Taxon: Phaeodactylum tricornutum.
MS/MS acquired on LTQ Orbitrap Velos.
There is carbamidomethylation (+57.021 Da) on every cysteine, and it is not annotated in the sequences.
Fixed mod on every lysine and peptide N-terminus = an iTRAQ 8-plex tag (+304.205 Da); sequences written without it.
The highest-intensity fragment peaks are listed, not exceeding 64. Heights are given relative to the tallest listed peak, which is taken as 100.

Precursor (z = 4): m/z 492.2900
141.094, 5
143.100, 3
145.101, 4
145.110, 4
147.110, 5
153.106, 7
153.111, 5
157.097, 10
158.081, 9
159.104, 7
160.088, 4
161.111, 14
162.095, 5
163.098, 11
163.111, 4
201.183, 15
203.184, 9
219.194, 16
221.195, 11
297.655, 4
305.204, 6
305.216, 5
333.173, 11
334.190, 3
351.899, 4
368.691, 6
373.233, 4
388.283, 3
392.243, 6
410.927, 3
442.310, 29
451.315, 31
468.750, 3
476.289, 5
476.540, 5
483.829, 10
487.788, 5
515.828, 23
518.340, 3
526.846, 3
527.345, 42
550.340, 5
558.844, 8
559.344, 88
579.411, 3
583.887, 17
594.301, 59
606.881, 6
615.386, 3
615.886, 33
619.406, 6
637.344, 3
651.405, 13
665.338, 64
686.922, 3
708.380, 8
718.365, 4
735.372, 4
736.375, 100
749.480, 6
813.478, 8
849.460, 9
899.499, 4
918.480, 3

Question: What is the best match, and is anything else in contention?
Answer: SSDAALSM[+15.9949]KK
Confidence: 0.99

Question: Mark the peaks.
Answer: 305.216 is tag ion, 373.233 is y_4+++, 392.243 is b_1, 410.927 is y_5+++, 442.310 is y_2++, 451.315 is y_1, 476.289 is parent-CH4SO++++, 476.540 is parent-CH4SO++++ 13C, 483.829 is y_3-CH4SO++, 487.788 is parent-H2O++++, 515.828 is y_3++, 527.345 is y_4-CH4SO++, 550.340 is y_4-H2O++, 559.344 is y_4++, 583.887 is y_5-CH4SO++, 594.301 is b_3, 606.881 is y_5-H2O++, 615.886 is y_5++, 619.406 is y_6-CH4SO++, 637.344 is a_4, 651.405 is y_6++, 665.338 is b_4, 686.922 is y_7++, 708.380 is a_5, 718.365 is b_5-H2O, 736.375 is b_5, 849.460 is b_6, 918.480 is b_7-H2O

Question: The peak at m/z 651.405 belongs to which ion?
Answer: The ion y_6++ gives the peak at m/z 651.405; it corresponds to the last 6 residues (ALSMKK), charge 2+.